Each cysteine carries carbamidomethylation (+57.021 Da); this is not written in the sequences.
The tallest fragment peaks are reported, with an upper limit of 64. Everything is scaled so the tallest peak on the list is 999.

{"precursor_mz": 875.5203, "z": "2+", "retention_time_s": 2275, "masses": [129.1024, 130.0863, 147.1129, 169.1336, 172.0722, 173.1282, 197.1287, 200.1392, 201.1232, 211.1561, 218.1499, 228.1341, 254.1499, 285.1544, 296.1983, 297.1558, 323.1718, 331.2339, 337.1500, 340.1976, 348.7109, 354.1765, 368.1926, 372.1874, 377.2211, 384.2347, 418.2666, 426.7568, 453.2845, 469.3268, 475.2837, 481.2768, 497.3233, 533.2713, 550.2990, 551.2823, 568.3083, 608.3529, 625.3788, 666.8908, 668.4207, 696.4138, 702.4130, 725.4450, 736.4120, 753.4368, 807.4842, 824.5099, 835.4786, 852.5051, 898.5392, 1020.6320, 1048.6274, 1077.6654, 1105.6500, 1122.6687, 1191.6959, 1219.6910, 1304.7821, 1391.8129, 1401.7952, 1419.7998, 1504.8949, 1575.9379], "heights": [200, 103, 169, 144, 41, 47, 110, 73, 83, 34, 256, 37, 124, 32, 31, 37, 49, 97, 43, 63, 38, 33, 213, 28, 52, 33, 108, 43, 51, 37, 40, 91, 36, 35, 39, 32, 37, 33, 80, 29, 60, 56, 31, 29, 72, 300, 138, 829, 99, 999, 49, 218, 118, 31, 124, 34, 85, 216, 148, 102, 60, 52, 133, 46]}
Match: RVQLQAGVPVGNLSLAK, high, 99%
Calculated monoisotopic mass: 1749.0261 Da | Explained intensity: 84% | Bond coverage: 14 of 16 | Measured neutral mass: 1749.026 Da
Peaks accounted for:
y(1) 147.1129
y(2) 218.1499
y(3) 331.2339
y(4) 418.2666
y(7) 702.4130
y(9) 898.5392
b(3) 384.2347
b(4) 497.3233
b(5) 625.3788
b(6) 696.4138
b(7) 753.4368
b(8) 852.5051
b(8)++ 426.7568
b(9)++ 475.2837
b(10) 1048.6274
b(11) 1105.6500
b(12) 1219.6910
b(13)++ 666.8908
b(14) 1419.7998
y(1)-H2O 129.1024
y(1)-NH3 130.0863
y(2)-H2O 200.1392
y(2)-NH3 201.1232
b(5)-NH3 608.3529
b(7)-NH3 736.4120
b(8)-NH3 835.4786
b(14)-H2O 1401.7952
a(4) 469.3268
a(6) 668.4207
a(7) 725.4450
a(8) 824.5099
a(10) 1020.6320
a(12) 1191.6959
a(14) 1391.8129
internal VP-CO 169.1336
internal GN 172.0722
internal VP 197.1287
internal VQ 228.1341
internal GVP 254.1499
internal GNL 285.1544
internal VPV 296.1983
internal PVGN 368.1926
internal GNLS 372.1874
internal PVGNL 481.2768
internal PVGNLS 568.3083

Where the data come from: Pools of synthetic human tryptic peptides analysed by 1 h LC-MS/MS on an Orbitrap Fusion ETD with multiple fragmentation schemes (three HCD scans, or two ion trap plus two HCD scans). The sample: run type: standard. Fragmentation = HCD. Sample: chemically synthesised peptides.